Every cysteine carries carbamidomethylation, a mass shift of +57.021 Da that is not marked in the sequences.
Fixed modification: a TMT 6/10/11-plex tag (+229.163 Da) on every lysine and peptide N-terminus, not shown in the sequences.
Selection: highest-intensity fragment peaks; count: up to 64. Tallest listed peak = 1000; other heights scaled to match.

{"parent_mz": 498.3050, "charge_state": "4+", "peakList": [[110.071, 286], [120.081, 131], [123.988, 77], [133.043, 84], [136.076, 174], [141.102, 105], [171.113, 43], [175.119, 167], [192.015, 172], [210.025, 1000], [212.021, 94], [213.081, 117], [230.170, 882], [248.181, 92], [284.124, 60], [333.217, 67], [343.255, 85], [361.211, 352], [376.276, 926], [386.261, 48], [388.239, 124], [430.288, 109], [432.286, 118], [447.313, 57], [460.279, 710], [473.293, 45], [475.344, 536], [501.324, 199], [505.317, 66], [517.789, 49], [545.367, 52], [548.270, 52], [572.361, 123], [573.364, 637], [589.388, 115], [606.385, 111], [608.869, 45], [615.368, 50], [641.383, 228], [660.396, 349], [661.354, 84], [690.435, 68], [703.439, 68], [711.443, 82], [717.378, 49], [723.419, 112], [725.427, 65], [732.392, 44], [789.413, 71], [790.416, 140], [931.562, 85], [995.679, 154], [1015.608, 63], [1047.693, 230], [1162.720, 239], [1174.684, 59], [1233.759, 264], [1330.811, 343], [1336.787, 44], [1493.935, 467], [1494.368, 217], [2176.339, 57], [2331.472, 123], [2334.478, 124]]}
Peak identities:
y1 +K: 376.276
y2 +V: 475.344
y3 +N: 589.388
y4 +T: 690.435
y5 +K: 1047.693
y6 +D: 1162.720
y7 +A: 1233.759
y8 +P: 1330.811
b1 +M: 361.211
b2 +V: 460.279
b3 +L: 573.364
b4 +S: 660.396
y3-NH3: 572.361
y7-NH3++: 608.869
a1: 333.217
a2: 432.286
a3: 545.367
PAD internal: 284.124
DK internal: 473.293
PADK internal: 641.383
tag ion: 230.170
Top candidate: MVLSPADKTNVK (99%)
PTMs: only the fixed ones; Precursor error: +0.4 ppm; Protein: Hemoglobin subunit alpha (HBA1, P69905); Location: 1-12; Measured neutral mass: 1989.191 Da; Residues whose order the peaks leave open: none

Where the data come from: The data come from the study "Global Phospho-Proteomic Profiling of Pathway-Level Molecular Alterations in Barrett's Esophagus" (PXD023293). The sample derives from Homo sapiens. Sample details: material: esophageal biopsy; multiplexed: Barrett's esophagus, paired adjacent normal and non-Barrett's control biopsies. The enzyme used for digestion was trypsin. Source instrument: Q Exactive HF-X. Multiply charged fragments may be listed at their singly charged m/z, since the data were charge-deconvoluted.